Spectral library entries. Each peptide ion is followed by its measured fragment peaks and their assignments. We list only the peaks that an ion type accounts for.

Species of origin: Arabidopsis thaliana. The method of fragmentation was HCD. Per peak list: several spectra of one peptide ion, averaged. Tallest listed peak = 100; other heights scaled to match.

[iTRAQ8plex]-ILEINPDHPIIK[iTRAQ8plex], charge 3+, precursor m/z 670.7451
<peaks>
- Mz 110.071 Int 100 "imm. H"
- Mz 183.149 Int 31 "int(PI-CO)"
- Mz 185.092 Int 4 "int(PD-CO)"
- Mz 199.180 Int 6 "int(II-CO)"
- Mz 211.144 Int 14 "int(PI)"
- Mz 212.102 Int 2 "int(NP)"
- Mz 213.087 Int 8 "int(PD)"
- Mz 215.139 Int 4 "int(LE-CO)"
- Mz 225.098 Int 4 "int(DH-CO)"
- Mz 227.175 Int 5 "int(II)"
- Mz 228.134 Int 4 "int(IN)"
- Mz 235.119 Int 6 "int(HP)"
- Mz 243.134 Int 7 "int(LE)"
- Mz 253.092 Int 3 "int(DH)"
- Mz 305.209 Int 11 "whole tag"
- Mz 324.228 Int 2 "int(PII)"
- Mz 327.129 Int 2 "int(NPD)"
- Mz 350.146 Int 10 "int(PDH)"
- Mz 356.218 Int 4 "int(LEI)"
- Mz 390.297 Int 9 "a1"
- Mz 418.293 Int 48 "b1"
- Mz 451.314 Int 27 "y1"
- Mz 503.381 Int 3 "a2"
- Mz 531.377 Int 21 "b2"
- Mz 564.398 Int 18 "y2"
- Mz 632.426 Int 6 "a3"
- Mz 660.419 Int 43 "b3"
- Mz 677.483 Int 5 "y3"
- Mz 773.503 Int 10 "b4"
- Mz 774.536 Int 14 "y4"
- Mz 887.547 Int 11 "b5"
- Mz 1099.626 Int 5 "b7"
</peaks>
Posterior probability: 0.99